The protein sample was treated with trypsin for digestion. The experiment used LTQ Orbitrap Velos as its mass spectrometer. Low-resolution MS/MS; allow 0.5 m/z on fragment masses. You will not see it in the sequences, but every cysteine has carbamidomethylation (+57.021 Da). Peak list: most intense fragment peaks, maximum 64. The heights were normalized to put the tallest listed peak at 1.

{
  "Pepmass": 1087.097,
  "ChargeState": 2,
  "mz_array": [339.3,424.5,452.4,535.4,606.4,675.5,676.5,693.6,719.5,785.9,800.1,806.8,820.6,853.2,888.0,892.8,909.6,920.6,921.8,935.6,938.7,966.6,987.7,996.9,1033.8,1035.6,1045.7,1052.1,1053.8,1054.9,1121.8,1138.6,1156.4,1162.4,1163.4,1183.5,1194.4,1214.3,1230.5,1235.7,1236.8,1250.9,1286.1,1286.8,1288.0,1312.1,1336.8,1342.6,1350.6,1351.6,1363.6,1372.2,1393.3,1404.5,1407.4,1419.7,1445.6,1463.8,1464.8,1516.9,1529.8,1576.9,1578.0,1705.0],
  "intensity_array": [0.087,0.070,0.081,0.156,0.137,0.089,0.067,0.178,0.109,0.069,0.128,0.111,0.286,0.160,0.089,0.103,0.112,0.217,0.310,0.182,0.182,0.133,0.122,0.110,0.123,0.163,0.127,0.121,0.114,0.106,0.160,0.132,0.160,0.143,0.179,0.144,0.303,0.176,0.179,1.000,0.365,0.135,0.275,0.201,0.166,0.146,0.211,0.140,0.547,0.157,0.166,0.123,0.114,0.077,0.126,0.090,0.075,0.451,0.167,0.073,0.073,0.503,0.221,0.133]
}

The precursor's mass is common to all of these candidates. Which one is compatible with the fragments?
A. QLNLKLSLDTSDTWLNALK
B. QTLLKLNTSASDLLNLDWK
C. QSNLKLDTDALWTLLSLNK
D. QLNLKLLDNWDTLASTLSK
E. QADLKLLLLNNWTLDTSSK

Answer: D

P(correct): 99%
Fragment ions:
339.3 b3-NH3
452.4 b4-NH3
535.4 y5
606.4 y6
693.6 b6-NH3
719.5 y7
820.6 y8
853.2 y15^2
909.6 y16^2
920.6 b8-H2O
935.6 y9
938.7 b8
966.6 y17^2
1035.6 b9-NH3
1235.7 y11
1236.8 y11 iso1
1336.8 b11-NH3
1350.6 y12
1351.6 y12 iso1
1463.8 y13
1464.8 y13 iso1
1576.9 y14
1578.0 y14 iso1
1705.0 y15